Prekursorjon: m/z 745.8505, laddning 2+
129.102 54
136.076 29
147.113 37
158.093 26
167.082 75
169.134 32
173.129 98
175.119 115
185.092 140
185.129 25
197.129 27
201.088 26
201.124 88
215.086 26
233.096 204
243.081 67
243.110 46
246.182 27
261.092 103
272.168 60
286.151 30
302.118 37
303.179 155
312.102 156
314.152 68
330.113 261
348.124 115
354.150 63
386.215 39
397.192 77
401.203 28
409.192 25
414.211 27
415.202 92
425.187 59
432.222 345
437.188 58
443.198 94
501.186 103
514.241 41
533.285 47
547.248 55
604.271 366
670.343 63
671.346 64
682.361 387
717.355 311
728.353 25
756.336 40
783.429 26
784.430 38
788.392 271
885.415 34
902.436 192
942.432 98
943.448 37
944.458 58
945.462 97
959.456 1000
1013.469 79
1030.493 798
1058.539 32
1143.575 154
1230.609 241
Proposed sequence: EMSLAGNALGDEGAR
Match confidence: very high, 99%
Mods: none; Calculated mass: 1489.6831 Da; Error: +2.2 ppm; Matched intensity: 71%; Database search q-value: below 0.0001
Peaks accounted for:
158.093: y1-NH3
173.129: int(SL-CO)
175.119: y1
185.129: int(LA)
201.124: int(SL)
233.096: a2
243.081: b2-H2O
243.110: int(AGN)
261.092: b2
286.151: y3-NH3
303.179: y3
330.113: b3-H2O
348.124: b3
414.211: y4-H2O
432.222: y4
443.198: b4-H2O
547.248: y5
604.271: y6
717.355: y7
756.336: b8-H2O
788.392: y8
885.415: y9-NH3
902.436: y9
942.432: y10-NH3
944.458: b10
959.456: y10
1013.469: y11-NH3
1030.493: y11
1143.575: y12
1230.609: y13
Probably mixed in: DSDNLC[Carbamidomethyl]LHFNPR, 2+, precursor 744.34. Ions: y3 386.215, y4 533.285, y5 670.343, y6 783.429

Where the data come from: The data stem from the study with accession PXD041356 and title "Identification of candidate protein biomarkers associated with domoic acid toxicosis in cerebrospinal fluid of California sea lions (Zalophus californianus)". This sample is of Zalophus californianus origin. Proteomics of cerebrospinal fluid from stranded California sea lions to find candidate biomarkers of domoic acid toxicosis. Animals were grouped as acute toxicosis (n=8), chronic toxicosis (n=19) or no toxicosis (n=13), with 40 post-mortem CSF samples analysed label-free. Conditions of this sample: material: cerebrospinal fluid; setting: stranded animals in rehabilitation, collected post-mortem. The proteins underwent trypsin digestion. The mass spectrometer was Orbitrap Fusion Lumos.